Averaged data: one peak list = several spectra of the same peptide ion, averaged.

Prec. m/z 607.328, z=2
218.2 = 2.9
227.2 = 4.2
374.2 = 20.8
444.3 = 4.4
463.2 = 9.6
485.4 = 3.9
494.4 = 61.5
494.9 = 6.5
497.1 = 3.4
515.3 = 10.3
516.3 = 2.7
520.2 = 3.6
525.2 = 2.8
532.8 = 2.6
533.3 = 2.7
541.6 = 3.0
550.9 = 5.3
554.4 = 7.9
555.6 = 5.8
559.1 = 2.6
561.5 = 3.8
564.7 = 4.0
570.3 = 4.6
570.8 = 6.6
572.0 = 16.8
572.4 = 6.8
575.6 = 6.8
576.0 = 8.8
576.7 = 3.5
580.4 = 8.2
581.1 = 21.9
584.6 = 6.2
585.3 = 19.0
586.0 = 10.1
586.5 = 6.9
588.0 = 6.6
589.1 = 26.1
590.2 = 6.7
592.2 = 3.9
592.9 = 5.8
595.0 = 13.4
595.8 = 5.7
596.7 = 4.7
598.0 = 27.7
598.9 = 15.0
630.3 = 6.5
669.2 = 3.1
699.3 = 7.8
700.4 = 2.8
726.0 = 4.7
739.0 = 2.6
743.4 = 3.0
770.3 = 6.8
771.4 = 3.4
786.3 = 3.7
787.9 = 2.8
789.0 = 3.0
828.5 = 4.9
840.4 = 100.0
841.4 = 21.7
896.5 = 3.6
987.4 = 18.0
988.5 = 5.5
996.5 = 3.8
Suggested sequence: IIM(ox)PLDAPEAK, almost certain
Modifications: oxidation on M3
Theoretical neutral mass: 1212.6424 Da
Protein: Serine racemase (sry1, O59791)
Species: Schizosaccharomyces pombe
Annotated peaks:
218.2	y2
444.3	y4
515.3	y5
630.3	y6
743.4	y7
840.4	y8
987.4	y9
494.4	y9++
227.2	b2
374.2	b3
699.3	b6
770.3	b7
996.5	b9
516.3	y5 iso1
700.4	b6 iso1
771.4	b7 iso1
841.4	y8 iso1
988.5	y9 iso1

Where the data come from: Species of origin: Schizosaccharomyces pombe. The peptide ions were fragmented by CID. Fragments were measured at unit resolution, so match them within 0.5 m/z.